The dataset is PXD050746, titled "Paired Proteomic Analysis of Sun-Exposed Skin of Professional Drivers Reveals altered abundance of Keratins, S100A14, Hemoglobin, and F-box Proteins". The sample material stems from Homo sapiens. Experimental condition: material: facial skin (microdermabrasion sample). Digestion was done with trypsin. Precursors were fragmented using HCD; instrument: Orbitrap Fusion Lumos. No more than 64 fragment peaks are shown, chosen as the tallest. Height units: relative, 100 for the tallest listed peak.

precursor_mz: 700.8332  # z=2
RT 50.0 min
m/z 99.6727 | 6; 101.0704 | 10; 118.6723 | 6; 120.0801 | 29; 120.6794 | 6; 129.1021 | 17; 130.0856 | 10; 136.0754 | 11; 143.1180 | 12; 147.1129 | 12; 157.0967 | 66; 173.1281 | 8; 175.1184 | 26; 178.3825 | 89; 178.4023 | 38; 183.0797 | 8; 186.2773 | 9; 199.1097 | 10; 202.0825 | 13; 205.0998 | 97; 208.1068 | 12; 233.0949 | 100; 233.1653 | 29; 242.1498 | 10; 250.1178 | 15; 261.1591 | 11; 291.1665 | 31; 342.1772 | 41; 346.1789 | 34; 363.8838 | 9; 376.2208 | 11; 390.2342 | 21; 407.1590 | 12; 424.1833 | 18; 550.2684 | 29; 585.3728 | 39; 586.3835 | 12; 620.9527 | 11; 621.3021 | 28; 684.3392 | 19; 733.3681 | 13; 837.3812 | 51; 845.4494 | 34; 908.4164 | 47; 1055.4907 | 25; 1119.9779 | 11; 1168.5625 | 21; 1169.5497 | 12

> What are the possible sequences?
TMLFASEAC[+57.0215]VGSK
Confidence in the match: 99%

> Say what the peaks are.
b2 = 233.0949; a2 = 205.0998; internal VG = 157.0967; y8 = 837.3812; y9 = 908.4164; b3 = 346.1789; y3 = 291.1665; y5 = 550.2684; immonium F = 120.0801; internal LF-CO = 233.1653; y6 = 621.3021; y10 = 1055.4907; y11 = 1168.5625; y4 = 390.2342; y1-H2O = 129.1021; y1 = 147.1129; internal LF = 261.1591; y1-NH3 = 130.0856

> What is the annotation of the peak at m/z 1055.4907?
The ion at m/z 1055.4907 is y10, corresponding to the last 10 residues (FASEACVGSK), charge 1+.

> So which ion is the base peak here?
m/z 233.0949 is labelled b2, which refers to the first 2 residues (TM), charge 1+.